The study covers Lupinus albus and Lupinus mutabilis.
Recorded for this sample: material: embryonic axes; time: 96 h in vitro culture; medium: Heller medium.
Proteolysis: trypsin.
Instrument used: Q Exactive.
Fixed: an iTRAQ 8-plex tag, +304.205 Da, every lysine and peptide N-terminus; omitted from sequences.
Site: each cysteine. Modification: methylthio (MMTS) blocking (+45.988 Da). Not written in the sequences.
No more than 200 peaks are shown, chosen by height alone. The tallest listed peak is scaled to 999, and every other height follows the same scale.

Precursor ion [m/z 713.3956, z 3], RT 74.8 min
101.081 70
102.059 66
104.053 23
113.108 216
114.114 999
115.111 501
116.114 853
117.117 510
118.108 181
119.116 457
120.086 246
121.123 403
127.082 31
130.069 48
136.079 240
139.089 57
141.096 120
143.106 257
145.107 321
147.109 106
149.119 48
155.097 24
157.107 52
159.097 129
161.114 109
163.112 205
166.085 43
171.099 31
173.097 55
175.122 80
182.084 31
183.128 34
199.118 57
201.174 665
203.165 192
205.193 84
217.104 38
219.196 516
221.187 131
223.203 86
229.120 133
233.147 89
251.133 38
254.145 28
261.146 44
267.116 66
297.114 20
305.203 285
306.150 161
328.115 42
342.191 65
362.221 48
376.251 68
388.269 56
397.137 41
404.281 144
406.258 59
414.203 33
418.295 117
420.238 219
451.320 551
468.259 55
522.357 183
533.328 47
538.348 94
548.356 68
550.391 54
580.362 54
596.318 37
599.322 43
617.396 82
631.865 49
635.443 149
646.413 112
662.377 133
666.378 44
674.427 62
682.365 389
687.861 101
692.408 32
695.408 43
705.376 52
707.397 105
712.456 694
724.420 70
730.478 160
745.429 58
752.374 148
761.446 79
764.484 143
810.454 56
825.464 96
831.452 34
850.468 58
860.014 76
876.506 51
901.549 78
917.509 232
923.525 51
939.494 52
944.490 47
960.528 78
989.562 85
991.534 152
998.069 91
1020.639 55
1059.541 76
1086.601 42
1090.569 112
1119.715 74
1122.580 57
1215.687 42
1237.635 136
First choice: TAANVN[+0.9840]DVFHEIAK, 0.98
Formula: C81[13C]14H152N24[15N]2O29 | Calculated mass: 2137.1629 Da | Precursor error: +1.0 ppm | Matched intensity: 39% | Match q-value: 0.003 | Observed mass: 2137.165 Da
Explained peaks:
reporter ion	113.108
reporter ion	114.114
reporter ion	115.111
reporter ion	116.114
reporter ion	117.117
reporter ion	118.108
reporter ion	119.116
reporter ion	121.123
b1	406.258
y1	451.320
y2	522.357
y8^2	631.865
y3	635.443
b4	662.377
b10^2	687.861
precursor-H2O^3	707.397
b11^2	752.374
b5	761.446
y4	764.484
y12^2	831.452
y5	901.549
b8	1090.569
b9	1237.635